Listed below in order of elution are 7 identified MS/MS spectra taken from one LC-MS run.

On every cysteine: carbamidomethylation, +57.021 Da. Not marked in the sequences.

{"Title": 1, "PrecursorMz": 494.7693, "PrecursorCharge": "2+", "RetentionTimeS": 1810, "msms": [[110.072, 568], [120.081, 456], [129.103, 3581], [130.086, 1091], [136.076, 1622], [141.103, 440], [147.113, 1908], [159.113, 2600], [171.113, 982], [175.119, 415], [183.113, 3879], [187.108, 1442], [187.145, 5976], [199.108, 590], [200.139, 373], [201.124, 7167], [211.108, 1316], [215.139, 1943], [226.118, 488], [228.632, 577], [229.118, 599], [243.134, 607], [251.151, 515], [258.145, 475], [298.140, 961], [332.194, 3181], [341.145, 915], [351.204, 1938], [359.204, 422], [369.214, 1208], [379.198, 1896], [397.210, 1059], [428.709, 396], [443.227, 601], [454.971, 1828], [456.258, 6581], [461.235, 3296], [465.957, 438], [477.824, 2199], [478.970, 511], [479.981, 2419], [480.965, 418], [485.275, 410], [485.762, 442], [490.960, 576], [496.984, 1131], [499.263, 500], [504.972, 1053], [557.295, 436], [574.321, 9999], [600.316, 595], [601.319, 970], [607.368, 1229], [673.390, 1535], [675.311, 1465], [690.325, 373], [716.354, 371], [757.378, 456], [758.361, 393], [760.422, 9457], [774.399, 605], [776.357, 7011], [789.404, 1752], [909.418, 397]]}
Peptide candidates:
1. EVSVLEGQK (confident)
Matched peaks: 147.113 is y1, 332.194 is y3, 461.235 is y4, 574.321 is y5, 673.390 is y6, 760.422 is y7, 229.118 is b2, 129.103 is y1-H2O, 130.086 is y1-NH3, 258.145 is y2-NH3, 443.227 is y4-H2O, 557.295 is y5-NH3, 211.108 is b2-H2O, 298.140 is b3-H2O, 397.210 is b4-H2O, 201.124 is a2, 485.762 is p-H2O++

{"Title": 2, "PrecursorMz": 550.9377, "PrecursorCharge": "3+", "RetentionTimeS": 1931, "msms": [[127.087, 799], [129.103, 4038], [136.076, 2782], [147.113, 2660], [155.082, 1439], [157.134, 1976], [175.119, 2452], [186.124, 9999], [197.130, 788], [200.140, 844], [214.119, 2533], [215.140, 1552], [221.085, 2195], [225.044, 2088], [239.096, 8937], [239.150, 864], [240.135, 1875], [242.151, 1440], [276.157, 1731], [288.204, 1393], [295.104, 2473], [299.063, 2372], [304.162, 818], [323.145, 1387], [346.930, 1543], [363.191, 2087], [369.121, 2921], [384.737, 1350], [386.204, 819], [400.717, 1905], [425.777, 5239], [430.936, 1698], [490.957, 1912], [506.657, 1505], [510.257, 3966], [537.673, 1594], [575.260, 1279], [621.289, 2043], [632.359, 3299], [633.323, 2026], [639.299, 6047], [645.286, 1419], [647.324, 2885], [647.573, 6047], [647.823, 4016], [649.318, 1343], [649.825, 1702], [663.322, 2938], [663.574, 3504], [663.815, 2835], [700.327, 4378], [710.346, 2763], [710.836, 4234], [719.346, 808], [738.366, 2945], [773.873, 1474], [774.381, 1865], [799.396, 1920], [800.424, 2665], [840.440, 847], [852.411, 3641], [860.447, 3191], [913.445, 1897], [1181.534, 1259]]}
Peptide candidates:
1. NVQKN[+0.9840]DVNVEFSEK (probable)
2. NVQ[+0.9840]KNDVNVEFSEK (unlikely)
Matched peaks (best match): 147.113 is y1, 276.157 is y2, 363.191 is y3, 510.257 is y4, 639.299 is y5, 738.366 is y6, 852.411 is y7, 1181.534 is y10, 719.346 is y12++, 214.119 is b2, 700.327 is b6, 799.396 is b7, 913.445 is b8, 129.103 is y1-H2O, 621.289 is y5-H2O, 710.346 is y12-H2O++, 710.836 is y12-NH3++, 186.124 is a2

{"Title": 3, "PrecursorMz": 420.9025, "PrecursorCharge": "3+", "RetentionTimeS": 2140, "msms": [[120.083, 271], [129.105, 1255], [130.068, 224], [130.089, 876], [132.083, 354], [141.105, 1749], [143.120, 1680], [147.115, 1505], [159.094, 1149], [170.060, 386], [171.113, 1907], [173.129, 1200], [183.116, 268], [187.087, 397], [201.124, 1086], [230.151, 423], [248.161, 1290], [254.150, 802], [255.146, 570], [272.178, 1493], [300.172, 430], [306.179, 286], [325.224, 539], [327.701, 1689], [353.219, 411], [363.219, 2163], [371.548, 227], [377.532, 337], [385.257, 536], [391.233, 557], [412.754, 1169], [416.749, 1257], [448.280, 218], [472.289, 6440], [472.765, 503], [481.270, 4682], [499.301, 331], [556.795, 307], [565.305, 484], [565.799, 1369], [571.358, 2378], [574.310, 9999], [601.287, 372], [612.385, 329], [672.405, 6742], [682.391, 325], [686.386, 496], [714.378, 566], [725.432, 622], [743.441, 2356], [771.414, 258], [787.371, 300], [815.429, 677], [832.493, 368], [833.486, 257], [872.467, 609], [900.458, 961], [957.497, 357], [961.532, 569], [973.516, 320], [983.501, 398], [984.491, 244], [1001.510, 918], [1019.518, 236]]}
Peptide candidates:
1. IWEERVSLTK (confident)
Matched peaks: 147.115 is y1, 248.161 is y2, 448.280 is y4, 832.493 is y7, 416.749 is y7++, 961.532 is y8, 481.270 is y8++, 574.310 is y9++, 300.172 is b2, 900.458 is b7, 130.089 is y1-NH3, 230.151 is y2-H2O, 565.305 is y9-H2O++, 565.799 is y9-NH3++, 272.178 is a2, 872.467 is a7, 159.094 is immonium W

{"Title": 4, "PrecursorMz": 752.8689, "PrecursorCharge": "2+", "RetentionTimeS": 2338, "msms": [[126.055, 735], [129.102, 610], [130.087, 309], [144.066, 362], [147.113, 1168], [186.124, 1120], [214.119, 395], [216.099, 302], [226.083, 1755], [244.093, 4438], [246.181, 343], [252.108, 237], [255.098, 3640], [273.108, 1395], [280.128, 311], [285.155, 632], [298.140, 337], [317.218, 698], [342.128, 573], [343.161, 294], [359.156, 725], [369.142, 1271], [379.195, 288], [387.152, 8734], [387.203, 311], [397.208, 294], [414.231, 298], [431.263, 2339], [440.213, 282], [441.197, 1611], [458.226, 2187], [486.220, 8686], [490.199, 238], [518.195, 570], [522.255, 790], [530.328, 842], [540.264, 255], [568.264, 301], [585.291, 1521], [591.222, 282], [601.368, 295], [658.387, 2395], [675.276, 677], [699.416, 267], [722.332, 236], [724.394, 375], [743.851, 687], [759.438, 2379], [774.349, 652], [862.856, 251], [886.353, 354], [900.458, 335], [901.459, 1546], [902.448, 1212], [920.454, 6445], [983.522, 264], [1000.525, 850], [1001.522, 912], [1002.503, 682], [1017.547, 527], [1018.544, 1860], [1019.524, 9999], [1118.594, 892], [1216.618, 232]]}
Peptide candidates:
1. [+43.0058]-TENVVCTGAVNAVK (probable)
Matched peaks: 147.113 is y1, 246.181 is y2, 317.218 is y3, 431.263 is y4, 530.328 is y5, 601.368 is y6, 658.387 is y7, 759.438 is y8, 1018.544 is y10, 129.102 is y1-H2O, 130.087 is y1-NH3, 414.231 is y4-NH3, 901.459 is y9-H2O, 902.448 is y9-NH3, 1000.525 is y10-H2O, 1001.522 is y10-NH3, 568.264 is b5-H2O, 285.155 is int(AVN), 343.161 is int(ENV)

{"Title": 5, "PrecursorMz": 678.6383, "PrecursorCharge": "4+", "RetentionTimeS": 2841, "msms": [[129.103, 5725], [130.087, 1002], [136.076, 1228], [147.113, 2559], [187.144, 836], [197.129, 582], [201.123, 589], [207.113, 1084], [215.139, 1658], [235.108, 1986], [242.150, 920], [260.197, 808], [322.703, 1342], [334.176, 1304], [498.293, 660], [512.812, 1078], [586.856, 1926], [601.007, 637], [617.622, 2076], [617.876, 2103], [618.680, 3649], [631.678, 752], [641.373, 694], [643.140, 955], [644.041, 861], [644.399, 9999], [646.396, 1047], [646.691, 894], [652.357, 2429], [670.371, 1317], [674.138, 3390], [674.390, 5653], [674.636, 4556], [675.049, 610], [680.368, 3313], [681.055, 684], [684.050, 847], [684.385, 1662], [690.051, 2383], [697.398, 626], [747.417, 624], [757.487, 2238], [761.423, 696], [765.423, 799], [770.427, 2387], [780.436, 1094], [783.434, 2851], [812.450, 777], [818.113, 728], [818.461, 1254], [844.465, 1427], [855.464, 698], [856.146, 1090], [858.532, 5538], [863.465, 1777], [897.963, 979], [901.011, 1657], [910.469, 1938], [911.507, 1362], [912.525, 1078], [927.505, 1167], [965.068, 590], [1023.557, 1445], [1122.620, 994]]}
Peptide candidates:
1. EDGRVILKIEKEEWKTLPSSLLK (confident)
Matched peaks: 147.113 is y1, 260.197 is y2, 187.144 is y3++, 644.399 is y6, 322.703 is y6++, 757.487 is y7, 858.532 is y8, 586.856 is y10++, 844.465 is y14++, 901.011 is y15++, 601.007 is y15+++, 965.068 is y16++, 617.622 is y21++++, 783.434 is b7, 512.812 is b9++, 641.373 is b11++, 770.427 is b13++, 863.465 is b14++, 927.505 is b15++, 618.680 is b15+++, 652.357 is b16+++, 690.051 is b17+++, 780.436 is b20+++, 818.113 is b21+++, 129.103 is y1-H2O, 130.087 is y1-NH3, 765.423 is b7-H2O, 697.398 is b12-NH3++, 761.423 is b13-H2O++, 674.138 is p-H2O++++, 674.390 is p-NH3++++, 197.129 is int(TL-H2O), 201.123 is int(SL), 215.139 is int(TL), 498.293 is int(PSSLL), 617.876 is y21++++ 13C, 674.636 is p-NH3++++ 13C

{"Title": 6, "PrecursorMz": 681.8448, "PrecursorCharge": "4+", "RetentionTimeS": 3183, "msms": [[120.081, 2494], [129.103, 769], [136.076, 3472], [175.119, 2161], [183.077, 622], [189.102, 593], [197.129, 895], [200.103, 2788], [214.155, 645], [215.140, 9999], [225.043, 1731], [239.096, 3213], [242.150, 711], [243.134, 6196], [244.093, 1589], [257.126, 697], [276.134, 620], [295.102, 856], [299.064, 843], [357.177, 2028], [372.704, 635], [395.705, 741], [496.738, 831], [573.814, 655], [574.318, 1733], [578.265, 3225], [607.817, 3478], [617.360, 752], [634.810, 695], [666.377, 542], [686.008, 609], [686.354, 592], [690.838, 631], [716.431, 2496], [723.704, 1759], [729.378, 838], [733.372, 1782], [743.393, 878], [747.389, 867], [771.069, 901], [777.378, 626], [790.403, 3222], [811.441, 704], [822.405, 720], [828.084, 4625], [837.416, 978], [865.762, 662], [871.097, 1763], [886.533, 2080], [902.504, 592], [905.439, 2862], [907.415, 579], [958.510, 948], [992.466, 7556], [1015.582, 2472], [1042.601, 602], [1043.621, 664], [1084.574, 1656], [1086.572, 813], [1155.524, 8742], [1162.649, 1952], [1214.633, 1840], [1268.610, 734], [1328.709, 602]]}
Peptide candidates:
1. LEGDAALNRLFQQIYSDGSDEVKR (probable)
Matched peaks: 175.119 is y1, 733.372 is y6, 790.403 is y7, 395.705 is y7++, 905.439 is y8, 992.466 is y9, 496.738 is y9++, 1155.524 is y10, 578.265 is y10++, 1268.610 is y11, 634.810 is y11++, 1084.574 is y18++, 828.084 is y22+++, 871.097 is y23+++, 243.134 is b2, 1328.709 is b12, 215.140 is a2, 214.155 is int(QI-CO), 242.150 is int(QI), 244.093 is int(GDA), 257.126 is int(QQ), 276.134 is int(FQ), 120.081 is immonium F, 136.076 is immonium Y

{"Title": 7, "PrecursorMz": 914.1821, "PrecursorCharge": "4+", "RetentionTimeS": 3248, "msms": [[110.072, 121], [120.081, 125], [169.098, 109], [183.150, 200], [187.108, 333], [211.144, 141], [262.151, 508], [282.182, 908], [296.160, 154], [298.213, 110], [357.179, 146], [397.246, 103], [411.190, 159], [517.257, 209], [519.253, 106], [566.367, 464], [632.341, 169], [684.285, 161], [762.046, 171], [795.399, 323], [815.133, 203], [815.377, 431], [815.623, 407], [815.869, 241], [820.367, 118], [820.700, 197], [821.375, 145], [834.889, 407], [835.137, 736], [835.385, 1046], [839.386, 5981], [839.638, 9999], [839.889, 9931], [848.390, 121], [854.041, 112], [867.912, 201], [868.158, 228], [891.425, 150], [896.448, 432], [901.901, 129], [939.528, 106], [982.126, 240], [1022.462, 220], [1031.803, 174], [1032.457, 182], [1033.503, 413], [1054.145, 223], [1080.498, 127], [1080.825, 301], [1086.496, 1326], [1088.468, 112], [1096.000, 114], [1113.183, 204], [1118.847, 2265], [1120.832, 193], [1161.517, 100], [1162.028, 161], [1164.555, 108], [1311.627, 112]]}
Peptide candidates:
1. VSLPPSEGTDEEEERELFGLQFMHTYIQESR (probable)
Matched peaks: 262.151 is y2, 519.253 is y4, 632.341 is y5, 795.399 is y6, 896.448 is y7, 1033.503 is y8, 517.257 is y8++, 1164.555 is y9, 1311.627 is y10, 762.046 is y18+++, 982.126 is y24+++, 1054.145 is y26+++, 1086.496 is y27+++, 1118.847 is y28+++, 839.386 is y28++++, 187.108 is b2, 397.246 is b4, 169.098 is b2-H2O, 282.182 is b3-H2O, 110.072 is immonium H, 120.081 is immonium F, 839.638 is y28++++ 13C, 839.889 is y28++++ 13C2

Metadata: Source species: Homo sapiens. Digestion of the proteins employed trypsin. The method of fragmentation was HCD.